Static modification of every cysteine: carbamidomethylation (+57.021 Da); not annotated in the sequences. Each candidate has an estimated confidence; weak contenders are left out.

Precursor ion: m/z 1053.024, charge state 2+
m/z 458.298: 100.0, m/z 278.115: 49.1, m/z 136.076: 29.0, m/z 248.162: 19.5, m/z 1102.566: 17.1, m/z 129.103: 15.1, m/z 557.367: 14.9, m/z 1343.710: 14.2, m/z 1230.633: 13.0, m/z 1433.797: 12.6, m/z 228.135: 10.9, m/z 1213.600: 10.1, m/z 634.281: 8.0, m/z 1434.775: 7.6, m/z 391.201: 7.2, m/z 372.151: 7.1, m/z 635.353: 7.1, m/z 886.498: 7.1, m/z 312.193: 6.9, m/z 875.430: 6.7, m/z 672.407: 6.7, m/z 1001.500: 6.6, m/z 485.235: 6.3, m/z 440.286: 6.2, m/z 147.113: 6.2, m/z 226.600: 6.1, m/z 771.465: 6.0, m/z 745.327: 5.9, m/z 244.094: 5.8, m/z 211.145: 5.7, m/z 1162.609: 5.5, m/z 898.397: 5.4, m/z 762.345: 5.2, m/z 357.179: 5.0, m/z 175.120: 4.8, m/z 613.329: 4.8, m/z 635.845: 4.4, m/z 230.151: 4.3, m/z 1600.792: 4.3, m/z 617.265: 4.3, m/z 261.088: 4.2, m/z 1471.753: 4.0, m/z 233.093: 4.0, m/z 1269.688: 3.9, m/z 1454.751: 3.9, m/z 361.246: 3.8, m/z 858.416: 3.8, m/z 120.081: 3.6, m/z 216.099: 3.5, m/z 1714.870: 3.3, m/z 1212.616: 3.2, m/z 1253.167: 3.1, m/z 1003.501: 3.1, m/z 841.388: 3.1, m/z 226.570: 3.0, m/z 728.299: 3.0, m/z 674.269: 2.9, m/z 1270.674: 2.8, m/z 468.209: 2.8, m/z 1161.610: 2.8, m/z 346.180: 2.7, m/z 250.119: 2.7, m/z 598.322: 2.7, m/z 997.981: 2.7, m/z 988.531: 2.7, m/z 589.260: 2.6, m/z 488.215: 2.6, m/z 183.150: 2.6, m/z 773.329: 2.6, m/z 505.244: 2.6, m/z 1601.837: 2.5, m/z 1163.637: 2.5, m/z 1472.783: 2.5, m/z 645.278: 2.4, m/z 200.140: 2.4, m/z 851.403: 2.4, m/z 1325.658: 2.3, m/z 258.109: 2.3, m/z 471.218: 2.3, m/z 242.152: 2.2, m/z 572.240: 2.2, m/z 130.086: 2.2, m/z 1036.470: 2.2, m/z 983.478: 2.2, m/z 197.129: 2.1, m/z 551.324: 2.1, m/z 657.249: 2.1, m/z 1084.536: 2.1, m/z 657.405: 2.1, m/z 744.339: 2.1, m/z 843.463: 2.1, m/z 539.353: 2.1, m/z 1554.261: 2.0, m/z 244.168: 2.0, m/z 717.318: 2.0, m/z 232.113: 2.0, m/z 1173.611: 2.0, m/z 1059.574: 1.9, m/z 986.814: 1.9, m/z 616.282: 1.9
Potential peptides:
1) YNINEQLQTDDVDVPLTK: confident
Modifications: none | Elemental formula: C91H145N23O34 | Calculated mass: 2104.0324 Da | Intensity explained: 73% | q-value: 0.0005 | Observed mass: 2104.033 Da | Termini: one end was not made by the enzyme | Order taken from the database: Y1-N2, T9-D10, V12-D13
Peak labels: {"y4": 458.30, "b2": 278.12, "immonium Y": 136.08, "y2": 248.16, "y10": 1102.57, "y1-H2O": 129.10, "y5": 557.37, "y12": 1343.71, "y11": 1230.63, "internal NI": 228.14, "y11-NH3": 1213.60, "b5": 634.28, "b3": 391.20, "internal NEQ": 372.15, "y8": 886.50, "internal PLT": 312.19, "b7": 875.43, "internal INEQ": 485.24, "y4-H2O": 440.29, "y1": 147.11, "y7": 771.47, "b6-NH3": 745.33, "internal NE": 244.09, "internal PL": 211.15, "b6": 762.35, "internal INE": 357.18, "y2-H2O": 230.15, "y14": 1600.79, "b5-NH3": 617.27, "b2-NH3": 261.09, "y13": 1471.75, "y13-NH3": 1454.75, "y3": 361.25, "b7-NH3": 858.42, "internal NE-CO": 216.10, "y15": 1714.87, "y11-H2O": 1212.62, "b8": 1003.50, "a2": 250.12, "b4-NH3": 488.22, "internal PL-CO": 183.15, "b4": 505.24, "internal NI-CO": 200.14, "internal EQ": 258.11, "internal QL": 242.15, "y1-NH3": 130.09, "internal VP": 197.13, "b6-H2O": 744.34, "y5-H2O": 539.35, "b5-H2O": 616.28}

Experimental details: Organism(s): Arabidopsis thaliana. The study asks how state transitions affect thylakoid protein turnover in Arabidopsis. In vivo 15N labelling was used to measure turnover rates in wild type Col-0 and in stn7-1 and tap38-1 knockout mutants, which are locked in State I and State II respectively. Only two wild-type runs, at labelling time points T0 and T1, are present here. The sample: strain: Col-0; genotype: wild type; treatment: 15N metabolic labelling. Enzyme used for proteolysis: trypsin. MS/MS on Orbitrap Exploris 240, fragmentation by HCD.